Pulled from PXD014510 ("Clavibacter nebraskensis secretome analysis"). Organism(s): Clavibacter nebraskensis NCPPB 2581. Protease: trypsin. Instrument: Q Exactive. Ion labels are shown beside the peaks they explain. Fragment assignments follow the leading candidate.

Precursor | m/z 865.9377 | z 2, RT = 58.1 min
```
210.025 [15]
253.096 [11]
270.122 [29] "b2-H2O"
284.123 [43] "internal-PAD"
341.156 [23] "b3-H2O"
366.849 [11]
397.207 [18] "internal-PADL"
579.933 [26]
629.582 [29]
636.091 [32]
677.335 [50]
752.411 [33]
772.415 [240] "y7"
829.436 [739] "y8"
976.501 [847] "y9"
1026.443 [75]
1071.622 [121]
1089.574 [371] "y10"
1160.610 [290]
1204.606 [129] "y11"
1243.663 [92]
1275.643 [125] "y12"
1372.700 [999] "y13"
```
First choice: WTAPADLFGPGMAQLR
How sure: highly likely, 90%
Modified residues: none | Chemical formula: C79H119N21O21S | Precursor error: -0.1 ppm | Source protein: Endoglucanase, glycosyl hydrolase family 26 (CMN_02651, A0AAI8ZKE7) | Protein positions: 372-387 | Measured neutral mass: 1729.861 Da | Stretches of unproven order: W1-A3, P10-R16